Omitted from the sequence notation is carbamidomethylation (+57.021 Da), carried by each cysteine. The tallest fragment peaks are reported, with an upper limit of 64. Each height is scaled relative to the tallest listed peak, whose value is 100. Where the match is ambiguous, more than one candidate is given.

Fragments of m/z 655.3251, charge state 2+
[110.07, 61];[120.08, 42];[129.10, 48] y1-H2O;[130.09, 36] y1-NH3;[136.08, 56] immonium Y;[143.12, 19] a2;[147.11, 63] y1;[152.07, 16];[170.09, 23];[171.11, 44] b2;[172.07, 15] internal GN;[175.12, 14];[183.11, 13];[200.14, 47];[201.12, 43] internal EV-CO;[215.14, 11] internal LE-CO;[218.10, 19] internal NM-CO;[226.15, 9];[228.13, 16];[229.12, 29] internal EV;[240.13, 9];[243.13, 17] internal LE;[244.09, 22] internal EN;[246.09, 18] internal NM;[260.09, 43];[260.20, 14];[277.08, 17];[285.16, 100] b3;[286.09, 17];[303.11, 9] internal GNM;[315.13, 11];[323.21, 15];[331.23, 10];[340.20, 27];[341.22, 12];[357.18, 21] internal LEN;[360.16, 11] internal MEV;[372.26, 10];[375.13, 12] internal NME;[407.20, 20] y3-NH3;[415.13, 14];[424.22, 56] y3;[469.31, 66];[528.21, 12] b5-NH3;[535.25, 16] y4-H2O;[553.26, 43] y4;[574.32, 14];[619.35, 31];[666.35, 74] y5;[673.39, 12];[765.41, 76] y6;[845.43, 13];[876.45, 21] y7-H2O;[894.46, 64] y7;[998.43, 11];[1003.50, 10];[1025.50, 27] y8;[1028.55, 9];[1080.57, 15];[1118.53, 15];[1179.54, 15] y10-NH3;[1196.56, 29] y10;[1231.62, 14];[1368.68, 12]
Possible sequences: {"LGNMEVLENYK": "very high, 99%"}
Modifications: none | Elemental formula: C57H92N14O19S | Precursor mass error: -2.1 ppm | Intensity explained: 61% | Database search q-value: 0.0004 | Precursor neutral mass: 1308.636 Da | Order taken from the database: N9-Y10

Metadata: The study covers Spodoptera frugiperda and Trichoplusia ni. Sample details: strain: Sf21; material: cells; extract: tryptic peptides, high pH reversed-phase prefractionated; method: MaxQuant Andromeda peak list, HCD FTMS. Protein cleavage by trypsin. Fragment m/z values are singly charged equivalents where a charge could be assigned, and as recorded otherwise.